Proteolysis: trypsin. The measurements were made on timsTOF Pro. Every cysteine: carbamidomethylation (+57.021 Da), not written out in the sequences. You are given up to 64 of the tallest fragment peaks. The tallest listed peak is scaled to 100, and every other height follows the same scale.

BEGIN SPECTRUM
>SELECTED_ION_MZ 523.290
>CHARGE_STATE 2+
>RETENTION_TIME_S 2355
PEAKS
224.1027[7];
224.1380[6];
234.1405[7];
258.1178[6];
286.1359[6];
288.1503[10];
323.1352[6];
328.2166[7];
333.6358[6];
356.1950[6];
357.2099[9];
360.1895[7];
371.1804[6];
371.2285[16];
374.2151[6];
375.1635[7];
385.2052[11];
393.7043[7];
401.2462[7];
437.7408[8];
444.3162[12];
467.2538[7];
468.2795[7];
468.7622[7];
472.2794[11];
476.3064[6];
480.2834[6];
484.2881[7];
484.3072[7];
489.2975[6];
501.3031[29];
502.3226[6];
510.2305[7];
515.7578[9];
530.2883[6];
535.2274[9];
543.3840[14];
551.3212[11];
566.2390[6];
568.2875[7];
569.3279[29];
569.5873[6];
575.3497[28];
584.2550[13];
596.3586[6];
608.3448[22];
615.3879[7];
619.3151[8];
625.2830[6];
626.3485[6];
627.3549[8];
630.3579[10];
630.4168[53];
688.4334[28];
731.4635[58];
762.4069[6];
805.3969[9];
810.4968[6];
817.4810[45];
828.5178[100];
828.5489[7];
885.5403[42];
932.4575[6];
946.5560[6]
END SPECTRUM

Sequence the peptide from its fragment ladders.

From precursor m/z 523.290 and charge 2+, the neutral mass comes to 1044.565 Da.

Reading from the C-terminal end, the y series starts at water plus a proton (19.018):
y? 444.3162: +425.2984 = a gap, left open
y? 543.3840: +99.0678 = V
y? 630.4168: +87.0328 = S
y? 731.4635: +101.0467 = T
y? 828.5178: +97.0543 = P
y? 885.5403: +57.0225 = G
Last y ion to whole peptide (MH+): 160.03 = C(+57.02)

Result: CGPTSV[gap 425.2984], incomplete where a mass is shown.

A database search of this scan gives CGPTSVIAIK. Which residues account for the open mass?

425.2984 = IAIK (calculated 425.300)
The whole peptide comes to 1044.564 Da, against 1044.565 measured.

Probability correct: 99%
Annotation: 371.2285 = internal SVIA; 385.2052 = internal PTSV; 444.3162 = y4; 543.3840 = y5; 569.3279 = internal PTSVIA; 630.4168 = y6; 731.4635 = y7; 828.5178 = y8; 885.5403 = y9